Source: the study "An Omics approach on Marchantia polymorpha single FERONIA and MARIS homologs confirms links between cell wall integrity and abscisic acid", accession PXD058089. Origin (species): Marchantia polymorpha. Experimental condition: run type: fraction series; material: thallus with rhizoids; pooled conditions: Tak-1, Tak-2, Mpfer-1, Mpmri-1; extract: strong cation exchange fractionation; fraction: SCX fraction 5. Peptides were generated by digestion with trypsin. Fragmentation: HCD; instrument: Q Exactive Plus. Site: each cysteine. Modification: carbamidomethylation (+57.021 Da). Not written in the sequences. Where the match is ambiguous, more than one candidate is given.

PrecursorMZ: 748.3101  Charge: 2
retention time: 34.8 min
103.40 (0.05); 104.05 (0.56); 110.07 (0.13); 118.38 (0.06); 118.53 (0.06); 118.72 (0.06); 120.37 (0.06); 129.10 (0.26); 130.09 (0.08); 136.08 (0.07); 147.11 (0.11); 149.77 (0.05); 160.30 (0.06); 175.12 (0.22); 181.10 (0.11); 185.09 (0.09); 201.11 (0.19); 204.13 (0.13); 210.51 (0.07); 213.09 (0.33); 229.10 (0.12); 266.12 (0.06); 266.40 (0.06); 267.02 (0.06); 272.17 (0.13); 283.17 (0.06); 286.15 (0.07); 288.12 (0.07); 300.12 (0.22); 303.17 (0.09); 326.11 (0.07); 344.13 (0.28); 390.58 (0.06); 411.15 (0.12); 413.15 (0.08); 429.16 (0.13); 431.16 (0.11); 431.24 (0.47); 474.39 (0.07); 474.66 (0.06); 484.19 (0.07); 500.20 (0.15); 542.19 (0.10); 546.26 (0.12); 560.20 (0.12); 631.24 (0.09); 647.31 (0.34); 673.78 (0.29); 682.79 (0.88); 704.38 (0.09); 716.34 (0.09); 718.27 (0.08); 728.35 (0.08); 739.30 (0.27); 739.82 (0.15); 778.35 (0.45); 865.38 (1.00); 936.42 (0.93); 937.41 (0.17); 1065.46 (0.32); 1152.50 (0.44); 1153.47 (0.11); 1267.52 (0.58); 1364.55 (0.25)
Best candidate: MPDSEASMTDQQR
Reliability: 99%
Modified residues: none | Formula: C57H94N18O25S2 | Calculated monoisotopic mass: 1494.6079 Da | Share of listed intensity explained: 75% | Backbone bonds with an ion: 12 of 12 | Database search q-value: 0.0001 | Species: Marchantia polymorpha | Precursor neutral mass: 1494.606 Da | Stretches of unproven order: none
Peak labels: 865.38 y7, 936.42 y8, 682.79 y12²⁺, 1267.52 y11, 104.05 Imm-M, 431.24 y3, 778.35 y6, 1152.50 y10, 647.31 y5, 213.09 int. PD, 1065.46 y9, 673.78 y12-H2O²⁺, 344.13 b3, 739.30 parent-H2O²⁺, 175.12 y1, 300.12 int. PDS, 201.11 a2, 500.20 int. PDSEA, 429.16 int. PDSE, 560.20 b5, 229.10 b2, 546.26 y4, 431.16 b4, 542.19 b5-H2O, 185.09 int. PD-CO, 631.24 b6, 303.17 y2, 718.27 b7, 413.15 b4-H2O, 286.15 y2-NH3, 288.12 int. SEA, 326.11 b3-H2O